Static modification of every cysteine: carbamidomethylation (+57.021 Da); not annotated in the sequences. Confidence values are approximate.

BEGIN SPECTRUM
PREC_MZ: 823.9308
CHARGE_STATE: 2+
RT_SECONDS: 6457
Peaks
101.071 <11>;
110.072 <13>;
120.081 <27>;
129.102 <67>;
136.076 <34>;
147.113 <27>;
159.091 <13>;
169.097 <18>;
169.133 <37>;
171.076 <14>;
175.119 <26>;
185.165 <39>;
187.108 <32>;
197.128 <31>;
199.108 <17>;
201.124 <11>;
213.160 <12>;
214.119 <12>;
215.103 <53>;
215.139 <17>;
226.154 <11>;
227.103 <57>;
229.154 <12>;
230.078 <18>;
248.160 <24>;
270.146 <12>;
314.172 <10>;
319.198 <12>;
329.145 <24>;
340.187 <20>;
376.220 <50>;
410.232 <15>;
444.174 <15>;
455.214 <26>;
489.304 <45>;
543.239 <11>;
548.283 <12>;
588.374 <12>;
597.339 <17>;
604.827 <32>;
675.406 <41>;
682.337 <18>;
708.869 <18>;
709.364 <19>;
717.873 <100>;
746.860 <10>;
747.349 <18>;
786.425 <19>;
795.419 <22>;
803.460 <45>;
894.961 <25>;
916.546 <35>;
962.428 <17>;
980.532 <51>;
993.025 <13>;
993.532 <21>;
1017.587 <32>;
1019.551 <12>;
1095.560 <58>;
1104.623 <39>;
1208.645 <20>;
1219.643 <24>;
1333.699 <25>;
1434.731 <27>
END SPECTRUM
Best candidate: VDVNN[Deamidated]STIQSVLGATK (strong)
Modifications: deamidation on N5
Formula: C69H119N19O27
Intensity explained: 39%
Residues the ladder does not order: V1-D2
Annotation:
imm Q: 101.07
y1-H2O: 129.10
y1: 147.11
a2: 187.11
b2: 215.10
y2: 248.16
b3: 314.17
y3: 319.20
int. DVN: 329.15
y4: 376.22
int. DVNN[Deamidated]: 444.17
y5: 489.30
b5: 543.24
y6: 588.37
y7: 675.41
y8-NH3: 786.43
y8: 803.46
y9: 916.55
y10: 1017.59
y11: 1104.62
y12: 1219.64
y13: 1333.70

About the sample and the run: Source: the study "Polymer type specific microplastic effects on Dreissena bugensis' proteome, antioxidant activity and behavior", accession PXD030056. Organism(s): Dreissena rostriformis bugensis. The proteins were cleaved with trypsin. The spectra were recorded on Q Exactive HF-X.